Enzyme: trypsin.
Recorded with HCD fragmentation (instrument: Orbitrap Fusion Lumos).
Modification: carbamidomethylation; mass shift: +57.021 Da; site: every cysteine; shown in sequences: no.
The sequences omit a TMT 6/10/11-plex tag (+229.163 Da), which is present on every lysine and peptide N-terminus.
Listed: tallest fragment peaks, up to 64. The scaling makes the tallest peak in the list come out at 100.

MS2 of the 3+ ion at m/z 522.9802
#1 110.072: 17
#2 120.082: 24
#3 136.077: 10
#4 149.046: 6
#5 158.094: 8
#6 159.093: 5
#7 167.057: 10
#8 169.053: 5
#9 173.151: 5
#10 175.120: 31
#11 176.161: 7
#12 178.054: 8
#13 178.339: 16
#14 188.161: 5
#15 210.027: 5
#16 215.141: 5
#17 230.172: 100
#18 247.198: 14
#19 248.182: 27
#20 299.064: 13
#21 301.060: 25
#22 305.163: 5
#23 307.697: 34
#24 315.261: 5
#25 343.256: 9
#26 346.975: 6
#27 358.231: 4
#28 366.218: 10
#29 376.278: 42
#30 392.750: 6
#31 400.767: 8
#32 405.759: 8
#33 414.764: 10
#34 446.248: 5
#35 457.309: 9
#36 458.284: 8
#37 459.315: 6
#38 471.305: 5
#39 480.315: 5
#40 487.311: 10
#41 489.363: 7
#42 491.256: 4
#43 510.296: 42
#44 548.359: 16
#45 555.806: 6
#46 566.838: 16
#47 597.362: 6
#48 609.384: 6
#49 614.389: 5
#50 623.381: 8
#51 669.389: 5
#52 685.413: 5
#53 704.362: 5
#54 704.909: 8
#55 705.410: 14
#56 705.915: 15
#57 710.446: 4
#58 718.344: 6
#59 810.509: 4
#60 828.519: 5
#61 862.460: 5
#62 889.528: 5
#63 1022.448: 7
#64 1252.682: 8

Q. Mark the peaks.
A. 175.120 is y1 +R | 548.359 is y4 +LLF | 446.248 is b2 +SE | 510.296 is b5(2+) +TKD | 566.838 is b6(2+) +L | 623.381 is b7(2+) +L | 158.094 is y1-NH3 | 305.163 is y2-NH3 | 120.082 is imm. F | 230.172 is tag ion

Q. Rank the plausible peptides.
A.
1. SETKDLLFR	98%

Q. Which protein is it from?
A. Serotransferrin (TF, P02787, Homo sapiens), residues 643 to 651.

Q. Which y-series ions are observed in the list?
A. y1 and y4.

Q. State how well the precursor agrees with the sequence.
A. We calculate m/z 522.9800, so the error is +0.3 ppm.